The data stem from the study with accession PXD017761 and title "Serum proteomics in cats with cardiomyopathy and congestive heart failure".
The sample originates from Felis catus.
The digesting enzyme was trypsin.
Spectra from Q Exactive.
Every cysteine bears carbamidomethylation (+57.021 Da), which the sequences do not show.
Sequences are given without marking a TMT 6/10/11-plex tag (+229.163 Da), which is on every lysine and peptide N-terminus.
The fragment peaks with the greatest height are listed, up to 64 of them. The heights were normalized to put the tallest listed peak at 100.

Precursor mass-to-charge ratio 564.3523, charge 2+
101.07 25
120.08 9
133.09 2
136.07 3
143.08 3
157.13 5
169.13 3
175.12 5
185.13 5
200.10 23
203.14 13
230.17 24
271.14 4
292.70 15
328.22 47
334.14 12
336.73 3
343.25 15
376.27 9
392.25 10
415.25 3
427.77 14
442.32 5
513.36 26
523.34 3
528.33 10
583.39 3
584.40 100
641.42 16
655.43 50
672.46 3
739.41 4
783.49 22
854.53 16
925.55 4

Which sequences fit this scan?
LVAAAQAALA (firm)

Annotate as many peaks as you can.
[(203.14, "y(2)"), (343.25, "b(1)"), (442.32, "b(2)"), (513.36, "b(3)"), (584.40, "b(4)"), (655.43, "b(5)"), (783.49, "b(6)"), (854.53, "b(7)"), (185.13, "y(2)-H2O"), (143.08, "AA internal"), (200.10, "AQ internal"), (271.14, "AAQ internal"), (101.07, "Q immonium"), (230.17, "intact tag")]

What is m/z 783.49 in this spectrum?
The annotation at m/z 783.49 is b(6), which stands for the first 6 residues (LVAAAQ), charge 1+.

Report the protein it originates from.
Albumin (ALB, P49064), residues 599 to 608.

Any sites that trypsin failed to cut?
No missed sites.